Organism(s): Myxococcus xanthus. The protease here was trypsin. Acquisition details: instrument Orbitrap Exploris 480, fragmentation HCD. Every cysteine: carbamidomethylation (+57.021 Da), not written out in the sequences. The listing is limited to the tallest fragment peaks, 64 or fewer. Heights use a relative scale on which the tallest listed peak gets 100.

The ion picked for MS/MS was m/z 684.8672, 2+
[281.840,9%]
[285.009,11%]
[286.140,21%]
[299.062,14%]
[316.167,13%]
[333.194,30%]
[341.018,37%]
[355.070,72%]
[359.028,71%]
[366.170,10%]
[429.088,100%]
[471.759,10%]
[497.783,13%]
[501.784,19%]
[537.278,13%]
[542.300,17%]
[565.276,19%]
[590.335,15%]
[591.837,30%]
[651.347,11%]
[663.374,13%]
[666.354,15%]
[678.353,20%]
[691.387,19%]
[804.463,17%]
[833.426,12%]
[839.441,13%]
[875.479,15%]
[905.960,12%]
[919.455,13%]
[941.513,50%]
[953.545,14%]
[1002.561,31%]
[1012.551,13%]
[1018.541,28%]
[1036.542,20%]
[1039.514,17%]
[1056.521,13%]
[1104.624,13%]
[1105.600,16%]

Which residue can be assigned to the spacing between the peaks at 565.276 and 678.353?
Gap 113.077: leucine or isoleucine (L/I), residue mass 113.084.

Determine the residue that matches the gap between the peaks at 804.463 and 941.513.
A residue mass of 137.059, that of histidine (H), matches the observed gap of 137.050.

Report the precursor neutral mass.
Evaluating 2 × (m/z − 1.00728) gives 1367.720 Da.

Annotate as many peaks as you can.
y2 +WK 333.194
y5 +GTV 590.335
y6 +T 691.387
y7 +I 804.463
y8 +H 941.513
y9 +A 1012.551
y10^2+ +A 542.300
y11^2+ +V 591.837
b3 +ADV 286.140
b6 +AAH 565.276
b7 +I 678.353
b11 1036.542
y2-17 316.167
y9-18^2+ 497.783
b10-18 919.455
b11-18 1018.541
a6 537.278

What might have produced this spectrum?
  ADVAAHITGTVWK (confident, 99%)

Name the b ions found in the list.
b3, b6, b7 and b11.

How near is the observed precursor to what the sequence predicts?
Error +0.1 ppm vs. calculated m/z 684.8672.

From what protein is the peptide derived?
Acetyl-CoA carboxylase biotin carboxyl carrier protein subunit (BHS09_27985, Q1A7N3), residues 2 to 14.